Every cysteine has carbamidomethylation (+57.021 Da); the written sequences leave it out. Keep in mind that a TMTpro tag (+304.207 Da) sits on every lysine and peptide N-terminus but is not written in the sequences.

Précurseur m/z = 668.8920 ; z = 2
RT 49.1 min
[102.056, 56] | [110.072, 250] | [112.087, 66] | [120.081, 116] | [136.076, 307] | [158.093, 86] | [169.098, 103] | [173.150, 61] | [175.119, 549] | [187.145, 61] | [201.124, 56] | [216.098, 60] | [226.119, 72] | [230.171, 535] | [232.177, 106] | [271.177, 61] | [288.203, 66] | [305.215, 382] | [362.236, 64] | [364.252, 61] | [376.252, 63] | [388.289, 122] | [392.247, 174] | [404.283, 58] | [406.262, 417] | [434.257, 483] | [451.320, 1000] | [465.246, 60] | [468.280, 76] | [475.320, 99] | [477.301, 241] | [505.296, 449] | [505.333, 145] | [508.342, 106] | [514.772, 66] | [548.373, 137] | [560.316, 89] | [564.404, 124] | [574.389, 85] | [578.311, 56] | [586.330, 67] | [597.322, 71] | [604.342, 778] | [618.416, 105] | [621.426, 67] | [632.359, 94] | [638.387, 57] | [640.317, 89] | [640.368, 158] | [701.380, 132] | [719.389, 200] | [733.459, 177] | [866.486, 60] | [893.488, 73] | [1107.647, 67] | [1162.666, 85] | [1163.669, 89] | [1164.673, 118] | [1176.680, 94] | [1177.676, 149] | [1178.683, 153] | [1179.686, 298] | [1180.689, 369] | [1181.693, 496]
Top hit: SIIDTNTIR (secure, 99%)
Mass error: +0.9 ppm
Share of listed intensity explained: 25%
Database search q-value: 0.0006
Precursor neutral mass: 1335.769 Da
Stretches of unproven order: T5-T7
Fragment assignments:
* 175.119 = y1
* 288.203 = y2
* 604.342 = y5
* 392.247 = b1
* 505.333 = b2
* 618.416 = b3
* 1162.666 = b8
* 158.093 = y1-17
* 271.177 = y2-17
* 586.330 = y5-18
* 364.252 = a1
* 112.087 = R-17 immonium
* 305.215 = whole tag
* 1163.669 = b8 iso1
* 1164.673 = b8 iso2

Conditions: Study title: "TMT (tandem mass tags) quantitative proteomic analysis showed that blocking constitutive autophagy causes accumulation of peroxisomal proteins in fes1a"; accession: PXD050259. Derived from Arabidopsis thaliana. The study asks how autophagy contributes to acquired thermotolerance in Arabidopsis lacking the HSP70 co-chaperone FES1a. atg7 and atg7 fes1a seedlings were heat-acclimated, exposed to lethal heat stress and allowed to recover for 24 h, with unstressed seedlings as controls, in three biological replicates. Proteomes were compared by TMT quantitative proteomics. Sample details: material: seedlings; medium: MS solid medium. The digesting enzyme was trypsin. How were the spectra acquired? On Q Exactive HF, using HCD.